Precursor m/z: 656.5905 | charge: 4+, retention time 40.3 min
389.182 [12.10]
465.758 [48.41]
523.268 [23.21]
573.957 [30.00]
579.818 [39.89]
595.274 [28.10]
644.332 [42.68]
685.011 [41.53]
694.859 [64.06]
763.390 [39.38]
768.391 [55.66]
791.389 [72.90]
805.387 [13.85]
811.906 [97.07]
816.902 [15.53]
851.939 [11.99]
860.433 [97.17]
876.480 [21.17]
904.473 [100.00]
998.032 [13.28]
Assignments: y8^2 at 465.758; y9^2 at 523.268; y10^2 at 579.818; y11^2 at 644.332; y12^2 at 694.859; y13^2 at 768.391; y14^2 at 811.906; y15^2 at 860.433; y15^3 at 573.957; b6 at 595.274; b8 at 791.389; b9 at 904.473; a8 at 763.390; a9 at 876.480
Leading candidate: AALSVEPVLPSFTEIDSGNLRIDR, carrying an aluminium ion in place of three protons (+23.958 Da) at an undetermined site
Probability: 40%
Other contenders: other [60%]
Neutral mass: 2622.333 Da

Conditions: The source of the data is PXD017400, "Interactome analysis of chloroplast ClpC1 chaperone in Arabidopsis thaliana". The specimen is from Arabidopsis thaliana. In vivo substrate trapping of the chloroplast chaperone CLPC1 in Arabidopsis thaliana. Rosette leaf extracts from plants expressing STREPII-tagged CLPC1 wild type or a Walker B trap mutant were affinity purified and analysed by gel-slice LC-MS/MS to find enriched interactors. Conditions of this sample: material: rosette leaf, StrepTactin affinity eluate. Digestion: trypsin. MS/MS acquired on Q Exactive.